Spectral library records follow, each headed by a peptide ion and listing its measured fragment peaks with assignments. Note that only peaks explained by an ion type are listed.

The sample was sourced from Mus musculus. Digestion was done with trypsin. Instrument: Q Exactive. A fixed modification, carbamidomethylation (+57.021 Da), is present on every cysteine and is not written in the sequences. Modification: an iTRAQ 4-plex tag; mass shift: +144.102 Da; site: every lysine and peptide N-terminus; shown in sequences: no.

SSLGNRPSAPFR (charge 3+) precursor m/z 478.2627
112.09, 11 imm. R-NH3
145.11, 32 whole tag
158.09, 16 y1-NH3
175.12, 65 y1
204.15, 8 a1
217.13, 12 internal PF-CO
232.14, 10 b1
245.13, 8 internal PF
305.16, 8 y2-NH3
319.17, 13 b2
337.68, 6 y6^2+
380.21, 13 b6^2+
402.21, 31 y3-NH3
404.26, 11 a3
419.24, 24 y3
432.26, 16 b3
472.26, 22 b8^2+
473.25, 6 y4-NH3
489.28, 15 b4
490.28, 17 y4
501.27, 7 y9^2+
507.78, 37 b9^2+
556.30, 6 b10^2+
557.81, 8 y10^2+
577.31, 27 y5
601.33, 31 y11^2+
603.32, 13 b5
629.84, 8 b11^2+
657.34, 7 y6-NH3
674.36, 100 y6
742.40, 8 b6-NH3
927.48, 6 y8-NH3
984.50, 21 y9-NH3
Confidence: almost certain, 99%

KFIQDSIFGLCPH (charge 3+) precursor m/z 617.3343
101.07, 7 imm. Q
110.07, 27 imm. H
120.08, 51 imm. F
133.04, 19 imm. C(cam)
145.11, 22 whole tag
156.08, 70 y1
205.10, 7 internal FG
209.16, 9 b1^2+
235.12, 69 y2-H2O
253.13, 100 y2
282.69, 18 b2^2+
318.18, 7 internal IFG
339.23, 20 b3^2+
403.26, 30 b4^2+
413.16, 14 y3
417.31, 7 b1
460.78, 95 b5^2+
495.29, 39 b6-H2O^2+
504.29, 66 b6^2+
551.83, 14 b7-H2O^2+
560.83, 9 b7^2+
564.38, 14 b2
583.27, 19 y5
649.47, 7 a3
662.88, 8 b9^2+
677.46, 16 b3
730.34, 22 y6
790.43, 11 b11-H2O^2+
805.52, 10 b4
920.55, 18 b5
1007.58, 18 b6
Confidence: almost certain, 99%

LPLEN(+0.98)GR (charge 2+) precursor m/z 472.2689
112.09, 3 imm. R-NH3
145.11, 48 whole tag
158.09, 9 y1-NH3
175.12, 27 y1
183.15, 12 internal PL-CO
211.14, 9 internal PL
215.11, 6 y2-NH3
230.20, 14 a1
232.14, 100 y2
258.19, 12 b1
329.16, 5 y3-H2O
330.14, 5 y3-NH3
340.19, 7 internal PLE
343.68, 3 y6^2+
347.17, 25 y3
455.21, 6 internal PLEN(+0.98)
459.18, 2 y4-NH3
468.33, 2 b3
476.21, 9 y4
589.29, 9 y5
668.34, 7 y6-H2O
669.32, 5 y6-NH3
686.35, 87 y6
Confidence: almost certain, 99%

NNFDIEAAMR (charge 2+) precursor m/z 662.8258
120.08, 99 imm. F
145.11, 74 whole tag
158.09, 22 y1-NH3
175.12, 86 y1
259.15, 35 b1
289.13, 17 y2-NH3
345.68, 26 y6^2+
373.20, 19 b2
448.23, 43 y4
577.28, 20 y5
635.29, 64 b4
690.36, 100 y6
748.38, 19 b5
805.39, 35 y7
877.42, 22 b6
952.46, 23 y8
1066.49, 41 y9
Confidence: almost certain, 99%